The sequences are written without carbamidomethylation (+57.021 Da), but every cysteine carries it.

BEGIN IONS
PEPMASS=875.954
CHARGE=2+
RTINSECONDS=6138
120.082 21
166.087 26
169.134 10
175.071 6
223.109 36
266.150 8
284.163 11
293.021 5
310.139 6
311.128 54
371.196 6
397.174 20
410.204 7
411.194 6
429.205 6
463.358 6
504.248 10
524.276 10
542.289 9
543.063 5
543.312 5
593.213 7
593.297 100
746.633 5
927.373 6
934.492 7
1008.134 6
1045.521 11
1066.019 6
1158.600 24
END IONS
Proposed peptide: EEGLILFDQIPVSSGF (confidence 0.99)
Theoretical neutral mass: 1749.8825 Da; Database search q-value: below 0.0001; Protein match: Mucin-5B (MUC5B, Q9HC84); Organism: Homo sapiens; Cleavage: one end was not made by the enzyme
Peak labels: 593.297: y6 | 223.109: y2 | 166.087: y1 | 1158.600: b10 | 120.082: F immonium | 397.174: y4 | 1045.521: b9 | 284.163: PVS internal | 524.276: b5-H2O | 504.248: LFDQ internal | 542.289: b5 | 266.150: PVS-H2O internal | 411.194: b4-H2O | 310.139: y3 | 175.071: SS internal | 429.205: b4 | 371.196: PVSS internal

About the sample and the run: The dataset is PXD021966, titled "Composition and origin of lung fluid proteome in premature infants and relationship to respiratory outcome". The sample material stems from Homo sapiens. The sample: material: tracheal aspirate; clinical group: intubated premature infant with lung injury. Digestion protease: trypsin. The fragmentation method was HCD, and the measurements were made on Q Exactive.